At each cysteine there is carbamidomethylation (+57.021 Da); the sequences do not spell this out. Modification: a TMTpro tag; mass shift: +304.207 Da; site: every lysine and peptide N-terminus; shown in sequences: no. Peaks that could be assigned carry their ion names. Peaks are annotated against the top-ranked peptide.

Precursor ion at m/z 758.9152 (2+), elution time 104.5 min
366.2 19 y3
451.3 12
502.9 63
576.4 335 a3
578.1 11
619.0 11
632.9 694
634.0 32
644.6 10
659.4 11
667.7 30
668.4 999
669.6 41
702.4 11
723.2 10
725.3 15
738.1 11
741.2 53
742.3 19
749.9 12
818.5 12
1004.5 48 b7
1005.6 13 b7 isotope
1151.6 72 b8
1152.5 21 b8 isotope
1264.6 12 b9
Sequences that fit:
  VLSDVDAFIAY (0.90)
Molecular formula: C65[13C]7H110N12[15N]2O21
Monoisotopic mass: 1515.8146 Da
Precursor error: +0.9 ppm
Explained intensity: 20%
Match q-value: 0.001
Protein's organism: Homo sapiens
Precursor neutral mass: 1515.816 Da
Termini: one end was not made by the enzyme
Residues whose order the peaks leave open: V1-A7, A10-Y11

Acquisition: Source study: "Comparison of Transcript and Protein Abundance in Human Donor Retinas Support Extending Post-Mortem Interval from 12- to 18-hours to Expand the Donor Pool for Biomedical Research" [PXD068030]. The sample was taken from Homo sapiens. Sample details: material: retina (macular punch inferior to fovea); mixed in multiplex: post-mortem interval 12 h and 18 h, 7 donors; fraction: high pH fraction 24% acetonitrile. Digestion of the proteins employed trypsin. Run on Orbitrap Eclipse, fragmented with CID. Fragment masses are of low resolution, good to about 0.5 m/z.